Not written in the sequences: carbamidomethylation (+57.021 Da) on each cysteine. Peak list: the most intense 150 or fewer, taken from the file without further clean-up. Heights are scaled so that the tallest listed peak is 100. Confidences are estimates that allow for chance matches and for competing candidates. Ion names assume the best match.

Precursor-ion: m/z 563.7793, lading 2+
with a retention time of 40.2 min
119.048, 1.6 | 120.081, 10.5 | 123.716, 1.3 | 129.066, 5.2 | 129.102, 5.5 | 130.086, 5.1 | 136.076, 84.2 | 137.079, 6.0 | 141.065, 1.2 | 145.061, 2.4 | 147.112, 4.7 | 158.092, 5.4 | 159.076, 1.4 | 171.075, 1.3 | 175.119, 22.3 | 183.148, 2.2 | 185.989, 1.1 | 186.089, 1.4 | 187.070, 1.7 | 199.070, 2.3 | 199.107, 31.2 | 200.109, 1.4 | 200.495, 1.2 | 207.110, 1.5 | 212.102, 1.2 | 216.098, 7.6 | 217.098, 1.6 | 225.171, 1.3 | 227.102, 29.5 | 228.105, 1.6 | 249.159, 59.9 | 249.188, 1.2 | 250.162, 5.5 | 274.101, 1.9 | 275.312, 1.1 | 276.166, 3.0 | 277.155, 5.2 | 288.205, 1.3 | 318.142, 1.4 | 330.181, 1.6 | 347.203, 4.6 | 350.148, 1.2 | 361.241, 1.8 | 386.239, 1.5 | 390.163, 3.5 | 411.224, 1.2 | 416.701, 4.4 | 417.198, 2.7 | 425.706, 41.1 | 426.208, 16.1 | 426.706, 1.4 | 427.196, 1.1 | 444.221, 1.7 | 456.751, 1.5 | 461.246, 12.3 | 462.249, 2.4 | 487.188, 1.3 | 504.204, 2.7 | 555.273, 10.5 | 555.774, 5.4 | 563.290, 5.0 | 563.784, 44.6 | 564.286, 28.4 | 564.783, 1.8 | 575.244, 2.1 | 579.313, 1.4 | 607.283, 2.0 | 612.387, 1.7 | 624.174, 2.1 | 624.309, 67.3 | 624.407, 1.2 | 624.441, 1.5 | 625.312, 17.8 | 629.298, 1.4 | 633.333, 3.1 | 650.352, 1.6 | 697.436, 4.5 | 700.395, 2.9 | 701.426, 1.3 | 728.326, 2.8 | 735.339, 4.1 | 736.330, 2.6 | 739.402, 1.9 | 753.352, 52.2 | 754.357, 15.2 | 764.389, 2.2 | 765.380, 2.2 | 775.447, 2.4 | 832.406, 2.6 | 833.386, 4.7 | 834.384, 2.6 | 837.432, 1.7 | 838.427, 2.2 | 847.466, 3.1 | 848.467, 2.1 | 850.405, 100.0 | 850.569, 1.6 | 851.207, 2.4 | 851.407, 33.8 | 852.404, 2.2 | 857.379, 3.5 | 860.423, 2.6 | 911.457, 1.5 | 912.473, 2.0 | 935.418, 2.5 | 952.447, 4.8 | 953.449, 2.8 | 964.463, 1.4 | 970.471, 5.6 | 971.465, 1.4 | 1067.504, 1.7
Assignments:
175.119  y(1) +R
276.166  y(2) +T
347.203  y(3) +A
461.246  y(4) +N
624.309  y(5) +Y
753.352  y(6) +E
850.405  y(7) +P
425.706  y(7)^2+
277.155  b(2) +YL
952.447  b(8)
158.092  y(1)-NH3
444.221  y(4)-NH3
607.283  y(5)-NH3
735.339  y(6)-H2O
736.330  y(6)-NH3
416.701  y(7)-H2O^2+
833.386  b(7)-H2O
935.418  b(8)-NH3
249.159  a(2)
186.089  int(NA)
199.107  int(PE-CO)
227.102  int(PE)
390.163  int(PEY)
575.244  int(PEYNA)
136.076  Imm-Y
137.079  Imm-Y iso1
200.109  int(PE-CO) iso1
228.105  int(PE) iso1
250.162  a(2) iso1
426.208  y(7)^2+ iso1
426.706  y(7)^2+ iso2
462.249  y(4) iso1
625.312  y(5) iso1
754.357  y(6) iso1
834.384  b(7)-H2O iso1
851.407  y(7) iso1
852.404  y(7) iso2
953.449  b(8) iso1
Proposed sequence: YLPEYNATR - secure
Molecular formula: C51H75N13O16
Backbone bonds with an ion: 7 of 8
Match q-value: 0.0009
Order not shown by the fragments: Y1-L2

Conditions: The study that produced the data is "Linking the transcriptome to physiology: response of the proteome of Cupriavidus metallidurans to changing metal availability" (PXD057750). The sample was taken from Cupriavidus metallidurans CH34. Sample conditions: medium: Tris-buffered mineral salt medium with sodium gluconate. Proteolysis: trypsin. Instrument: Orbitrap Exploris 480 (fragmentation by HCD).